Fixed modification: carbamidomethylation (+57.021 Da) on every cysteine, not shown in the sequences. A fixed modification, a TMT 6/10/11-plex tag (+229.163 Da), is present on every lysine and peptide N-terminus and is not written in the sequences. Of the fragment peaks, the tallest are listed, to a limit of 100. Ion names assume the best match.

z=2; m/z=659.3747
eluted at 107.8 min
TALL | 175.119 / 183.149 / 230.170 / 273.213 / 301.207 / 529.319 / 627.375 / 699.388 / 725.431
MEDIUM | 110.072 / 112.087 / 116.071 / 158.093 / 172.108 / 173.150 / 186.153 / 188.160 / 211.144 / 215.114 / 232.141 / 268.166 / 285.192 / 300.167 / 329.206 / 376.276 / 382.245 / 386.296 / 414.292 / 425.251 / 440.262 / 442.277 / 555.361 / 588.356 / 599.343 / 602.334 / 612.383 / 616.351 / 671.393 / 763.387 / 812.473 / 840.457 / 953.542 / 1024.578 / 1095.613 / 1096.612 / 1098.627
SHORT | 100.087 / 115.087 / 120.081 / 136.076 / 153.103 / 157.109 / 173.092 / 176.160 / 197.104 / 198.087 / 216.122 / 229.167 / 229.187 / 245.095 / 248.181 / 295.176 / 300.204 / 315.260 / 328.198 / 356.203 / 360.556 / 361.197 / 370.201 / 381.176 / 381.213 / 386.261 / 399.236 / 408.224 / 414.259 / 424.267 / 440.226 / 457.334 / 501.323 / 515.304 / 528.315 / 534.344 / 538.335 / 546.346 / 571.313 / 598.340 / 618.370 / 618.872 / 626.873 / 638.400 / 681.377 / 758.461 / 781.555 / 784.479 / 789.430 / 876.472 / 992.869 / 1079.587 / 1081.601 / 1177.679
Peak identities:
m/z 112.087: R-17 immonium
m/z 157.109: y1-18
m/z 158.093: y1-17
m/z 175.119: y1
m/z 215.114: y2-17
m/z 230.170: cleaved tag
m/z 232.141: y2
m/z 268.166: int. PIG
m/z 273.213: a1
m/z 301.207: b1
m/z 328.198: y3-17
m/z 386.296: a2
m/z 414.292: b2
m/z 424.267: y4-18
m/z 425.251: y4-17
m/z 442.277: y4
m/z 501.323: a3
m/z 529.319: b3
m/z 627.375: parent-64^2+
m/z 725.431: y7-64
m/z 789.430: y7
m/z 812.473: b6-64
m/z 840.457: y8-64
m/z 876.472: b6
m/z 953.542: y9-64
Hits:
1. AIDTM(+15.99)VPIGR (99%)
Modifications: oxidation on M5 | Theoretical neutral mass: 1316.7325 Da | Precursor mass error: +1.8 ppm | Explained intensity: 60% | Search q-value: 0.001 | Precursor neutral mass: 1316.735 Da | Order not fixed by the main ion series: T4-V6, P7-I8

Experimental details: Digestion enzyme: trypsin. Fragmentation was carried out by HCD, with Q Exactive HF as the instrument.